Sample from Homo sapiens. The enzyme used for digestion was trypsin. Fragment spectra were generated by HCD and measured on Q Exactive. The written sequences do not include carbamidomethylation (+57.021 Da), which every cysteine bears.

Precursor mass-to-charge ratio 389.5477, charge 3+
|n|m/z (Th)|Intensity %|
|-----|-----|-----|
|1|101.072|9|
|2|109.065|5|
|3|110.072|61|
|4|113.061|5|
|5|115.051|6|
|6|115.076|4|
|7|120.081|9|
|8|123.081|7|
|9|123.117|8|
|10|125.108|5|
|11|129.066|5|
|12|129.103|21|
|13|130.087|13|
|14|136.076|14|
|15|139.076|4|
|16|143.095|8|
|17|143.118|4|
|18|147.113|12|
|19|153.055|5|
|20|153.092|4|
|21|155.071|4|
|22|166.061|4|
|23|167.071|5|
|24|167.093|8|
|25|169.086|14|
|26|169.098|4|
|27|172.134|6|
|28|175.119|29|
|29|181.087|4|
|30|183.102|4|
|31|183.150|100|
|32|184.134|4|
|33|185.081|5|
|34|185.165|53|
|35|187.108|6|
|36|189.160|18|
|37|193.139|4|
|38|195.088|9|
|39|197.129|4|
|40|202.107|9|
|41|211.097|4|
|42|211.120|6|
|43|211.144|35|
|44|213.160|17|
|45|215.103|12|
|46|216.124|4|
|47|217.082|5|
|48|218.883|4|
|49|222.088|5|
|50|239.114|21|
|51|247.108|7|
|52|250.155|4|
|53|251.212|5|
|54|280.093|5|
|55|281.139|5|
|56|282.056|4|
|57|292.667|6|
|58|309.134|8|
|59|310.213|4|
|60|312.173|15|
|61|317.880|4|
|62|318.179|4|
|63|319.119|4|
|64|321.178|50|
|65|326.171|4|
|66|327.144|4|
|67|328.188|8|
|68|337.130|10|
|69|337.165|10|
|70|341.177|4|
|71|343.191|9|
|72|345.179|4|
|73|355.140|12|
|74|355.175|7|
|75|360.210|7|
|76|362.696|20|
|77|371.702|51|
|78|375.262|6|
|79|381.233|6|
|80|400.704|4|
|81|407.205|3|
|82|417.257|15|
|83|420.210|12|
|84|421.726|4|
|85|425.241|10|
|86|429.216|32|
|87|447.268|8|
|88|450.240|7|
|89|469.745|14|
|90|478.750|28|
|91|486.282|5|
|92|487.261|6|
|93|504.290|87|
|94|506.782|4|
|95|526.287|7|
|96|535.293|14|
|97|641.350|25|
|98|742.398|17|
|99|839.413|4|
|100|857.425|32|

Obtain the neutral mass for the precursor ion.
With 1.00728 as the proton mass, (m/z − 1.00728) × 3 = 1165.621 Da.

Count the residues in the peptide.
It has 9 residues.

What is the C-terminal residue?
It is arginine (R).

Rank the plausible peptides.
1) PLVDTHSK[+114.0429]R | very high, 99%

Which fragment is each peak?
110.072 Imm-H | 175.119 y(1) | 183.150 a(2) | 185.165 internal LV-CO | 187.108 internal VD-CO | 211.120 internal TH-CO | 211.144 b(2) | 213.160 internal LV | 215.103 internal VD | 217.082 internal DT | 239.114 internal TH | 310.213 b(3) | 312.173 y(4)-H2O++ | 321.178 y(4)++ | 328.188 internal LVD | 362.696 y(5)-H2O++ | 371.702 y(5)++ | 417.257 y(2) | 420.210 y(6)-H2O++ | 425.241 b(4) | 429.216 y(6)++ | 469.745 y(7)-H2O++ | 478.750 y(7)++ | 486.282 y(3)-H2O | 487.261 y(3)-NH3 | 504.290 y(3) | 526.287 b(5) | 535.293 y(8)++ | 641.350 y(4) | 742.398 y(5) | 839.413 y(6)-H2O | 857.425 y(6)

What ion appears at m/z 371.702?
It is y(5)++ at m/z 371.702: the last 5 residues (THSKR), charge 2+.

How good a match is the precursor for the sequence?
The error is +0.8 ppm, given a calculated m/z of 389.5474.

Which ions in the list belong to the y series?
y1, y2, y3, y4, y5, y6, y7 and y8.

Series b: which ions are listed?
b2, b3, b4 and b5.